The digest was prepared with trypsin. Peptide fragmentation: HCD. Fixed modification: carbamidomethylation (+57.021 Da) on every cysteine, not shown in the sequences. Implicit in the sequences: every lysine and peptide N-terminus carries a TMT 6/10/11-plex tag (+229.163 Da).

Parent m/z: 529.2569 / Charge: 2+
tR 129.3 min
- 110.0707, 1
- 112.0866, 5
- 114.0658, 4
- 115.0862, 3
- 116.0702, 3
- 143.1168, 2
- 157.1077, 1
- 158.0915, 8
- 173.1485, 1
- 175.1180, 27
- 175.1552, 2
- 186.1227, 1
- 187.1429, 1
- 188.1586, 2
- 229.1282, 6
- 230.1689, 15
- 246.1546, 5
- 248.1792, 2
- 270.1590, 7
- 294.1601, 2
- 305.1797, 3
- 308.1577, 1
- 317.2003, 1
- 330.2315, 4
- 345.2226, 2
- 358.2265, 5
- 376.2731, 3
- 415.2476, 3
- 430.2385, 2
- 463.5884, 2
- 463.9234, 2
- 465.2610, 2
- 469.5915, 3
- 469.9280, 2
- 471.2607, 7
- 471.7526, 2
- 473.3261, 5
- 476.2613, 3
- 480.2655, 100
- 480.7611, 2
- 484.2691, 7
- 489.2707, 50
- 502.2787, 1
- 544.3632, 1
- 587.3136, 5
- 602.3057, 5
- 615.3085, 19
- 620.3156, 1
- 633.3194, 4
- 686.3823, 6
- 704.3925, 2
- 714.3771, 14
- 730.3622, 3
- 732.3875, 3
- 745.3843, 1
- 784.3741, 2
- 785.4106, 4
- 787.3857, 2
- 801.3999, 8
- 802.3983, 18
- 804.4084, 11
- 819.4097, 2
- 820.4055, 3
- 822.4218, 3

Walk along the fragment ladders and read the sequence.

Precursor: m/z 529.2569; charge: 2+; neutral mass: 1056.499 Da.

y series, C-terminal residue first, counted from water plus a proton (19.018):
y1 175.1180: +156.1002 = R
y2 246.1546: +71.0366 = A
y3 345.2226: +99.0680 = V
y4 476.2613: +131.0387 = M
Between the last y ion and the whole peptide (MH+): 581.25 = a stretch that the mass alone does not identify

The b series is read from the N-terminus and starts from a proton (1.007):
b1 358.2265: +357.2192 = Q with the terminal +229.16
b2 415.2476: +57.0211 = G

From b 415.2476, y 476.2613 and the neutral mass: 167.00 = S(+79.97)

Assigned peptide QGS[+79.9663]MVAR, theoretical mass 1056.499 Da.

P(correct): 99%
Annotation: 112.09 -> immonium R-NH3; 157.11 -> y_1-H2O+; 158.09 -> y_1-NH3+; 175.12 -> y_1+; 229.13 -> y_2-NH3+; 230.17 -> intact tag; 246.15 -> y_2+; 330.23 -> a_1+; 345.22 -> y_3+; 358.23 -> b_1+; 415.25 -> b_2+; 476.26 -> y_4+; 480.27 -> precursor-H3PO4++; 484.27 -> b_3-H3PO4+; 602.31 -> y_6-H3PO4+; 615.31 -> b_4-H3PO4+; 714.38 -> b_5-H3PO4+; 785.41 -> b_6-H3PO4+